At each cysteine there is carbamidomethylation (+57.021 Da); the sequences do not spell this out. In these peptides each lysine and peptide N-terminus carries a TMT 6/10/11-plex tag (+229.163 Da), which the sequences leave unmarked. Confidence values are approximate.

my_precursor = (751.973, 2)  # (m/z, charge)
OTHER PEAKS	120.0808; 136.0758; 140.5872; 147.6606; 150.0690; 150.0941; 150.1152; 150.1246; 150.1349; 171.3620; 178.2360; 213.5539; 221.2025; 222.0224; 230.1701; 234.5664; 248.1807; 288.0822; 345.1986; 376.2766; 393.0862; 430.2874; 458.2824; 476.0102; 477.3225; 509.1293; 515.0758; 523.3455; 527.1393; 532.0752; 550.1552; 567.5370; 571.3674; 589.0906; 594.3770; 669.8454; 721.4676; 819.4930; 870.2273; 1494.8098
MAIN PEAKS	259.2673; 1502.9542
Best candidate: DLLLPQAFK
Estimated confidence: probable
Chemical formula: C66[13C]8H121N13[15N]2O17
Theoretical neutral mass: 1501.9274 Da
Explained intensity: 14%
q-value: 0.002
Protein match: Arginine transport system permease protein ArtQ (artQ, P54536)
Location: 136-144
Protein's organism: Bacillus subtilis
Precursor neutral mass: 1501.931 Da
Fragment matches: {"imm. F": 120.0808, "intact tag": 230.1701, "b1": 345.1986, "y1": 376.2766, "a2": 430.2874, "b2": 458.2824, "y2": 523.3455, "b3": 571.3674, "y3": 594.3770, "y5": 819.4930}

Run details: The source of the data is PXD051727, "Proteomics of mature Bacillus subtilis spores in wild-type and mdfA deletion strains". This one is from Bacillus subtilis PY79. The sample: strain: PY79; material: mature spores; extract: high pH reversed-phase peptide fraction; fraction: 6. Protein digestion was performed with trypsin. Instrument of acquisition: Orbitrap Fusion.